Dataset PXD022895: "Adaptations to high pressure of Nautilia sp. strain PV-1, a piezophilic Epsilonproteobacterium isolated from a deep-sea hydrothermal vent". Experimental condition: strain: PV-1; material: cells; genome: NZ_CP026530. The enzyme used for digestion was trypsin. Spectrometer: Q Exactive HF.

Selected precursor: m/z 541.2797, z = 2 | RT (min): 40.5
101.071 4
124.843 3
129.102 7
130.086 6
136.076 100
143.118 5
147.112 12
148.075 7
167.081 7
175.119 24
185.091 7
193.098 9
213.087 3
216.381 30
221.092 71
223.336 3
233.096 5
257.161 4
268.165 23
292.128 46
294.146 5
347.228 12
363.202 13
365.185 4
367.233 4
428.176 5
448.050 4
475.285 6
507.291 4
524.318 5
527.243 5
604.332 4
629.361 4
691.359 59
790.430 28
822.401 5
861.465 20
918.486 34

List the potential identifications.
YGAVSEQTVK
Confidence: 99%

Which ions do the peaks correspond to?
immonium Q = 101.071 | y1-18 = 129.102 | y1-17 = 130.086 | immonium Y = 136.076 | y1 = 147.112 | a2 = 193.098 | b2 = 221.092 | b3 = 292.128 | y3 = 347.228 | y4 = 475.285 | y5 = 604.332 | y6 = 691.359 | y7 = 790.430 | y8 = 861.465 | y9 = 918.486

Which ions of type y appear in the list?
y1, y3, y4, y5, y6, y7, y8 and y9.

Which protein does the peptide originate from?
Competence/damage-inducible domain protein (NAMH_0694, B9L8Z7, Nautilia profundicola), residues 244 to 253.

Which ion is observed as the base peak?
The peak at m/z 136.076 belongs to immonium Y, i.e. the immonium ion of tyrosine.

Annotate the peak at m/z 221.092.
The ion observed at m/z 221.092 is b2. It represents the first 2 residues (YG), charge 1+.